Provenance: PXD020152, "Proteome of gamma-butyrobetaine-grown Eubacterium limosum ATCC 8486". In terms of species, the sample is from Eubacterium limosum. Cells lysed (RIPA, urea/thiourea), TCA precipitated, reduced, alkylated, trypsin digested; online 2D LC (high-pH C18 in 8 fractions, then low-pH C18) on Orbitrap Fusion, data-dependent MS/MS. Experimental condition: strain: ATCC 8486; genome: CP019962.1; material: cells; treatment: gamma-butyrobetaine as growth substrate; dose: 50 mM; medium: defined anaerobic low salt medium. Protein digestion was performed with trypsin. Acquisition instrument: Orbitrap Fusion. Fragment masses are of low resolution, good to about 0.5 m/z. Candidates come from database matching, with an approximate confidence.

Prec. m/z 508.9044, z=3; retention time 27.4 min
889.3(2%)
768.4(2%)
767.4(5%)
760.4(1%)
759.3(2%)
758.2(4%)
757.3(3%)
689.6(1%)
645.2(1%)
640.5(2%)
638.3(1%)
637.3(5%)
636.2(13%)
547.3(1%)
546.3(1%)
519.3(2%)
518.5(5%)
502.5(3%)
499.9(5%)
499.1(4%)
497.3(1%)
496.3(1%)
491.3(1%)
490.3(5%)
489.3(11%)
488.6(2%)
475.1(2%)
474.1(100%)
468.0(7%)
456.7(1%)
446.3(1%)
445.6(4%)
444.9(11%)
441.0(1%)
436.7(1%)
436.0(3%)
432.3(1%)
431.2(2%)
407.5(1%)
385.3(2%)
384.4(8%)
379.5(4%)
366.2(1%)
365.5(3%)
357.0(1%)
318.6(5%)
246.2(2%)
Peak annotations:
y6 636.2
y5 489.3
b7^2 444.9
y7^2 384.4
y7 767.4
y5 isotope 490.3
y6^2 318.6
y6 isotope 637.3
b6 758.2
b4-17 499.1
b6 isotope 759.3
b11^2 640.5
y7 isotope 768.4
Peptide call: ERN[+0.9840]DEIMFGADVK, probability 0.90
Modifications: deamidation on N3 | Chemical formula: C64H101N17O24S | Precursor mass error: -0.8 ppm | Bond coverage: 4 of 12 | Precursor neutral mass: 1523.691 Da